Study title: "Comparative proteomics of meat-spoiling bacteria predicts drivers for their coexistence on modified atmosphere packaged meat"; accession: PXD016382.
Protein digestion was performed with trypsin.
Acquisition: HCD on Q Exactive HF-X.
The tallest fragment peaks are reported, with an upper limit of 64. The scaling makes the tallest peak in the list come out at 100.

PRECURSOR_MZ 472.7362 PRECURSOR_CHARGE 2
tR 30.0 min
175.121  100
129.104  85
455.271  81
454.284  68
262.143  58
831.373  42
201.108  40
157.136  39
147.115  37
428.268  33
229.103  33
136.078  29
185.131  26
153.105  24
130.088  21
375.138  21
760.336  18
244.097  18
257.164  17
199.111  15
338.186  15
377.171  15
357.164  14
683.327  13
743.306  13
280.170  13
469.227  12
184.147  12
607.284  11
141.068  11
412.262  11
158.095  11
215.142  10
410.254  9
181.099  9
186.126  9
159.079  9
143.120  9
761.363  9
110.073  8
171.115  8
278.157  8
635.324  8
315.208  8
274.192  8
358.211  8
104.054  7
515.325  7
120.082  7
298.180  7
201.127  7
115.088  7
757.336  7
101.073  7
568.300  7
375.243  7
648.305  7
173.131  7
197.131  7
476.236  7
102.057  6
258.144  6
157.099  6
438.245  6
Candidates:
  LAH(ox)MVDDK (50%)
  LAHM(ox)VDDK (50%)
Same sequence; the site is what is uncertain.
Peak labels (best match):
y(1) 147.115
y(2) 262.143
y(3) 377.171
y(4) 476.236
y(5) 607.284
y(6) 760.336
y(7) 831.373
b(2) 185.131
b(3) 338.186
b(4) 469.227
b(5) 568.300
b(6) 683.327
y(1)-18 129.104
y(1)-17 130.088
y(6)-17 743.306
a(2) 157.136
Imm-M 104.054
Imm-H 110.073